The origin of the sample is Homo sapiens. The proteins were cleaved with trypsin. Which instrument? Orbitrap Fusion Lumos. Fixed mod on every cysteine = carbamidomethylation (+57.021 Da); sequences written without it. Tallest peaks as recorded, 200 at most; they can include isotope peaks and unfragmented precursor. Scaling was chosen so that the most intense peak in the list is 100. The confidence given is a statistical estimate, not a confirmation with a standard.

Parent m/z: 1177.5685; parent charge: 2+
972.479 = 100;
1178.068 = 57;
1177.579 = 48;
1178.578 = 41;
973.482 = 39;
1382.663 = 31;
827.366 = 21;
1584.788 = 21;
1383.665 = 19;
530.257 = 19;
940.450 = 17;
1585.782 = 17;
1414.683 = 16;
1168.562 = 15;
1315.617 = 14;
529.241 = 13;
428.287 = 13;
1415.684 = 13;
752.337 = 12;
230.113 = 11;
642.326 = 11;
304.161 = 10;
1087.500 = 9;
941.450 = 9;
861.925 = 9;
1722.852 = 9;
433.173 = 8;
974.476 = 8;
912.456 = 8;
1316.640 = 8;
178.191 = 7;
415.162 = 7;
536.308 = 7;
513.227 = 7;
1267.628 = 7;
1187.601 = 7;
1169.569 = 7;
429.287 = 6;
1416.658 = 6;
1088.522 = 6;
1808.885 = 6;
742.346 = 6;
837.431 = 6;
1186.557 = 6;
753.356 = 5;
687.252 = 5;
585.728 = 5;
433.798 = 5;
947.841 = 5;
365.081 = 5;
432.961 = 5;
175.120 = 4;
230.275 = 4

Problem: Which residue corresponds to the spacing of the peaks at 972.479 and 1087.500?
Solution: The gap comes to 115.021. The residue that fits is aspartate (D), residue mass 115.027.

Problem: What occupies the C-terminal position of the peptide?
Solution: Arginine, i.e. R.

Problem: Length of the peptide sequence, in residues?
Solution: Residues: 21.

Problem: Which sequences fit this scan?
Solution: [-17.0265]-QYGTISHGIVEVDPMLTPEER
Estimated probability: 99%
Other possibilities: -

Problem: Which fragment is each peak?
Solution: 175.12 [y1]; 304.16 [y2]; 415.16 [b4-H2O]; 433.17 [b4]; 513.23 [y4-NH3]; 530.26 [y4]; 752.34 [b7-H2O]; 827.37 [b8]; 912.46 [a9]; 940.45 [b9]; 941.45 [b9 isotope]; 972.48 [y8]; 973.48 [y8 isotope]; 1087.50 [y9]; 1168.56 [b11]; 1169.57 [b11 isotope]; 1267.63 [b12]; 1315.62 [y11]; 1382.66 [b13]; 1383.67 [b13 isotope]; 1414.68 [y12]; 1415.68 [y12 isotope]; 1584.79 [y14]; 1585.78 [y14 isotope]; 1808.89 [y16]

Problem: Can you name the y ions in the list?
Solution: y1, y2, y4, y8, y9, y11, y12, y14 and y16.

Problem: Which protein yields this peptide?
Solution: Amyloid beta precursor like protein 2 (APLP2, Q06481), residues 720 to 740.

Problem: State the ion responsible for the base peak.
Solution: m/z: 972.479 | Ion: y8 | Description: the last 8 residues (PMLTPEER), charge 1+

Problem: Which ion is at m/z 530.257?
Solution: That's y4 at m/z 530.257, in other words the last 4 residues (PEER), charge 1+.